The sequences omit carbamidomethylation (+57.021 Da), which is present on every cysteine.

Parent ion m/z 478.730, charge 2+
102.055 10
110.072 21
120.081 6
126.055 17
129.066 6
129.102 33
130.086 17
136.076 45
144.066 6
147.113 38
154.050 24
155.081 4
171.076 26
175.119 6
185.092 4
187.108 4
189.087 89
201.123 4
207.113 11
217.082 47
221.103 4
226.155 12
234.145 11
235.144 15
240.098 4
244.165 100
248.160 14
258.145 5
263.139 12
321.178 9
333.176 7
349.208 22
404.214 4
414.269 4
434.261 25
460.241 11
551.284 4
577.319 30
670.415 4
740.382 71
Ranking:
  SEYVETTK | high
Modifications: none | Monoisotopic mass: 955.4498 Da | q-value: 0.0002 | Source protein: Titin isoform X1 (ttn.2, A0AC58GHF7) | Precursor neutral mass: 955.445 Da | Stretches of unproven order: S1-E2, V4-E5
Interpreted peaks: 147.113 is y1 +K; 248.160 is y2 +T; 349.208 is y3 +T; 577.319 is y5 +VE; 740.382 is y6 +Y; 217.082 is b2 +SE; 129.102 is y1-H2O; 130.086 is y1-NH3; 460.241 is y4-H2O; 189.087 is a2; 235.144 is int. YV-CO; 263.139 is int. YV; 102.055 is immonium E; 136.076 is immonium Y

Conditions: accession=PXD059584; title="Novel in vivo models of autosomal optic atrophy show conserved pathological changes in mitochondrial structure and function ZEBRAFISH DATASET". Material from Danio rerio was analysed. Experimental condition: material: larval heads. Proteolysis was carried out with trypsin. MS instrument: Q Exactive. Note that fragments of known charge are reported as if singly charged.